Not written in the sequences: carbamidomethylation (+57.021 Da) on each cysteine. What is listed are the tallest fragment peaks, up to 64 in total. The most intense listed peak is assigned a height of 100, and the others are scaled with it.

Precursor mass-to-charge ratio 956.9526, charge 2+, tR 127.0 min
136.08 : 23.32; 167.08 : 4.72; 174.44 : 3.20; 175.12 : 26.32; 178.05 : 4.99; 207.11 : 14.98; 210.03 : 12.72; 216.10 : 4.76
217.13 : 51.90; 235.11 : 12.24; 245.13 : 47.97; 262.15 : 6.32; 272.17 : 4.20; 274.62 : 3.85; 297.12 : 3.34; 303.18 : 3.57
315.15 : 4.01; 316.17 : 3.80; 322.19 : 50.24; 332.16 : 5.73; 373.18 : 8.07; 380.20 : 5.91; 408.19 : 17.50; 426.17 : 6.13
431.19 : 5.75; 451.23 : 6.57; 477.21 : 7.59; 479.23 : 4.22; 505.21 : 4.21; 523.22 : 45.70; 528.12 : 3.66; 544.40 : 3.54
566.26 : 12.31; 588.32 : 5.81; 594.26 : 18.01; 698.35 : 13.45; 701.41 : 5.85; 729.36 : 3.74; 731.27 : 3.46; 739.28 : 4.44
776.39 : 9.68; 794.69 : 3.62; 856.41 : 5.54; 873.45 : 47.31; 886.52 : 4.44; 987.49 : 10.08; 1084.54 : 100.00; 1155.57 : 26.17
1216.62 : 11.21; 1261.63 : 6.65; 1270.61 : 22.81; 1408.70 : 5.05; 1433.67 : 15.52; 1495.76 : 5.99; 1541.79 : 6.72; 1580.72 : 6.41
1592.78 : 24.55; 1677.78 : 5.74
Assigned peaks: 175.12 -> y1 +R, 776.39 -> y6, 873.45 -> y7 +P, 987.49 -> y8 +N, 1084.54 -> y9 +P, 1155.57 -> y10 +A, 1270.61 -> y11 +D, 1433.67 -> y12 +Y, 1580.72 -> y13 +F, 1677.78 -> y14 +P, 235.11 -> b2 +AY, 332.16 -> b3 +P, 479.23 -> b4 +F, 856.41 -> y7-NH3, 207.11 -> a2, 451.23 -> a4, 217.13 -> PF-CO internal, 245.13 -> PF internal, 408.19 -> YPF internal, 426.17 -> FYD internal, 523.22 -> PFYD internal, 594.26 -> PFYDA internal, 136.08 -> imm Y
Best match: AYPFYDAPNPPEFVER with an M+1 precursor
Conf.: 90%
Mods: none | Monoisotopic mass: 1910.8839 Da | Backbone bonds with an ion: 10 of 15 | Precursor neutral mass: 1911.891 Da (M+1 peak)
Probable co-eluting peptide: SERPLDYFKPFPDFR (2+), giving 322.19 -> y2, 373.18 -> b3, 698.35 -> b6, 1216.62 -> y9, 1592.78 -> b13

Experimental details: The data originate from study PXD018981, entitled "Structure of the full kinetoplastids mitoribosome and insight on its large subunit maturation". The study's record names Leishmania tarentolae and Trypanosoma cruzi cruzi. Proteolysis: trypsin. Peptides were fragmented with HCD and the spectra were recorded on Q Exactive.